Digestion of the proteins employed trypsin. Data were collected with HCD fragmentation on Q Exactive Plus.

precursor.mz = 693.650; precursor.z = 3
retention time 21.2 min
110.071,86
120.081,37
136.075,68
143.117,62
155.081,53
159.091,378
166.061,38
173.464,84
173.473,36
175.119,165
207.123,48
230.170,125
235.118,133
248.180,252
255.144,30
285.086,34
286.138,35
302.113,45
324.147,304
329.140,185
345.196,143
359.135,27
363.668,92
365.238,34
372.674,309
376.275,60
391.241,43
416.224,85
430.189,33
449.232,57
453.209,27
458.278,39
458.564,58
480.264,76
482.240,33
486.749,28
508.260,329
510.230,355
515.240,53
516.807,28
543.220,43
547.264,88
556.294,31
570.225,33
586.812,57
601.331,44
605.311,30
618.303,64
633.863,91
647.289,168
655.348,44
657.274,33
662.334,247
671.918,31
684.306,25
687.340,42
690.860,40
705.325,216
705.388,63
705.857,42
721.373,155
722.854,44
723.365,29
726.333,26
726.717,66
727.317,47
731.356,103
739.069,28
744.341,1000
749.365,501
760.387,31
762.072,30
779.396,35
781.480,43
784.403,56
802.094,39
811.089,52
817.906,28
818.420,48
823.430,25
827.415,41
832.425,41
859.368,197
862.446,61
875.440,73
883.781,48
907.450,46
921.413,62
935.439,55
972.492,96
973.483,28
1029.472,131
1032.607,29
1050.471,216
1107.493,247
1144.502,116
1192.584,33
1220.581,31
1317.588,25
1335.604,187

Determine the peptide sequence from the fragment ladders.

The precursor appears at m/z 693.650 with charge 3+; its neutral mass is 2077.928 Da.

y-ion series, C-terminus onward, starting at 19.018 (water plus a proton):
y1 175.119: +156.101 = R
y3 453.209: +278.090 = a gap (could be D + Y, or F + M, or M + M(+15.99), in either order)
y4 510.230: +57.021 = G
y5 647.289: +137.059 = H
y6 744.341: +97.052 = P
y7 859.368: +115.027 = D
y9 1029.472: +170.104 = a gap (could be A + V, or G + L/I, in either order)
y10 1144.502: +115.030 = D
MH+ minus the last y ion: 934.43 = a stretch that the mass alone does not identify

Stepping through the b ions from the N-terminus, beginning from a proton (1.007):
b1 345.196: +344.189 = D with the terminal +229.16
b2 508.260: +163.064 = Y
b3 605.311: +97.051 = P
b4 662.334: +57.023 = G
b5 749.365: +87.031 = S
b6 935.439: +186.074 = W
b7 1050.471: +115.032 = D
b8 1107.493: +57.022 = G
b9 1220.581: +113.088 = L/I
b10 1335.604: +115.023 = D

That gives [TMT6plex]-DYPGSWDGLDPHG<gap 278.090>R; these steps do not settle the rest. Mass does not tell L from I, so L stands for either.

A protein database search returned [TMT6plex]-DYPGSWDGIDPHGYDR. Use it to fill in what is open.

278.090 Da is YD, whose residues add up to 278.090.
Calculated mass 2077.933 Da; observed 2077.928 Da.

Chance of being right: 99%
Peak annotations: immonium H 110.071 | immonium Y 136.075 | int PG 155.081 | immonium W 159.091 | y1 175.119 | int PH-CO 207.123 | whole tag 230.170 | int PH 235.118 | int DGI 286.138 | int WD 302.113 | y5++ 324.147 | b1 345.196 | int WDG 359.135 | y6-H2O++ 363.668 | y6++ 372.674 | y7++ 430.189 | y3 453.209 | a2 480.264 | b2 508.260 | y4 510.230 | y9++ 515.240 | int PGSWD 543.220 | b3 605.311 | y5 647.289 | y11-NH3++ 657.274 | b4 662.334 | a5 721.373 | y6-H2O 726.333 | y6-NH3 727.317 | b5-H2O 731.356 | y6 744.341 | b5 749.365 | y7 859.368 | a6 907.450 | b6 935.439 | y9 1029.472 | b7 1050.471 | b8 1107.493 | y10 1144.502 | a9 1192.584 | b9 1220.581 | b10-H2O 1317.588 | b10 1335.604